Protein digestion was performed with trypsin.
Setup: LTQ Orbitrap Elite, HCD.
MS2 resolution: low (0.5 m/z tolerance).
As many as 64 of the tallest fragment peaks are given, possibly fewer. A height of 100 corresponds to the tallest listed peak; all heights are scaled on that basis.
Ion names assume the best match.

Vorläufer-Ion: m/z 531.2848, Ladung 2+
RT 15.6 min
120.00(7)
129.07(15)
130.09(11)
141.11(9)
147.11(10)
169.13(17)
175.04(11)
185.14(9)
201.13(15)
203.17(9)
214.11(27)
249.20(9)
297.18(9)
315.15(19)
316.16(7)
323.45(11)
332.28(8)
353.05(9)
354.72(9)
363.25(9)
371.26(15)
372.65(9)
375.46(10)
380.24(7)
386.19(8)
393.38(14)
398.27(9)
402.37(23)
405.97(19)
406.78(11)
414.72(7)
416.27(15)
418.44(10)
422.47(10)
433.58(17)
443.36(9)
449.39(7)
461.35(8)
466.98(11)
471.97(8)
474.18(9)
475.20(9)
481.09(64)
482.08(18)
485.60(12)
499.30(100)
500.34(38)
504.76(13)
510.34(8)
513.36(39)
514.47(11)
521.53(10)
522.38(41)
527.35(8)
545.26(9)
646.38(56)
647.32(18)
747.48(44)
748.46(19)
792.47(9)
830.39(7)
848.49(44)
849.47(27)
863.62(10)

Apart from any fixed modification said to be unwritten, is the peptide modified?
Nope.

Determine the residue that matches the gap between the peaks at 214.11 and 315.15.
Observed difference: 101.04. Matching residue: threonine (T). Residue mass: 101.05.

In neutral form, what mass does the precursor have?
Taking the proton mass 1.00728 off the m/z and then multiplying by 2 gives 1060.555 Da.

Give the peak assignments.
147.11 [y1 +K], 402.37 [y4 +PGT], 499.30 [y5 +P], 646.38 [y6 +F], 747.48 [y7 +T], 848.49 [y8 +T], 214.11 [b3 +GGV], 315.15 [b4 +T], 416.27 [b5 +T], 830.39 [y8-H2O], 297.18 [b4-H2O], 398.27 [b5-H2O], 545.26 [b6-H2O], 522.38 [precursor-H2O^2], 120.00 [imm F], 500.34 [y5 13C], 647.32 [y6 13C], 748.46 [y7 13C], 849.47 [y8 13C]

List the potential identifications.
GGVTTFPPGTK (99%)